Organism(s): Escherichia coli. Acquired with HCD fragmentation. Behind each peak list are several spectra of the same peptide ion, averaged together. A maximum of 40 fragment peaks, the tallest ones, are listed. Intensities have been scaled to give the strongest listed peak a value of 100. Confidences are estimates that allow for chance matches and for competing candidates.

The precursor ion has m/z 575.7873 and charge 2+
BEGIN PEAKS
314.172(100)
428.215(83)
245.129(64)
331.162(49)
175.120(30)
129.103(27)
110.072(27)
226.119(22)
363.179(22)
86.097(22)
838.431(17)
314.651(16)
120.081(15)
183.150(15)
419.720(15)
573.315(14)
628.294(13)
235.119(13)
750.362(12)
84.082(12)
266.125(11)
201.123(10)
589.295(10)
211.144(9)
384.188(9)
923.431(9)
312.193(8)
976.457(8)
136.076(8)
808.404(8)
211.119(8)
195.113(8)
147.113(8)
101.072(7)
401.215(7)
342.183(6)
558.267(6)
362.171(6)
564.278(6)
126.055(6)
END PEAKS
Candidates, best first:
  ARDMLYPER [99%]
Molecular formula: C49H79N15O15S
Theoretical neutral mass: 1149.5601 Da
Intensity explained: 17%
Backbone bonds with an ion: 5 of 8
Protein's organism: Escherichia coli
Assigned peaks:
BEGIN PEAKS
314.172(100) ?
428.215(83) ?
245.129(64) ?
331.162(49) ?
175.120(30) y1
129.103(27) ?
110.072(27) ?
226.119(22) ?
363.179(22) ?
86.097(22) imm(L/I)
838.431(17) ?
314.651(16) ?
120.081(15) ?
183.150(15) ?
419.720(15) ?
573.315(14) ?
628.294(13) ?
235.119(13) ?
750.362(12) b6
84.082(12) ?
266.125(11) ?
201.123(10) ?
589.295(10) ?
211.144(9) ?
384.188(9) y3-NH3
923.431(9) y7
312.193(8) ?
976.457(8) b8
136.076(8) imm(Y)
808.404(8) y6
211.119(8) b2-NH3
195.113(8) ?
147.113(8) ?
101.072(7) ?
401.215(7) y3
342.183(6) ?
558.267(6) ?
362.171(6) ?
564.278(6) y4
126.055(6) ?
END PEAKS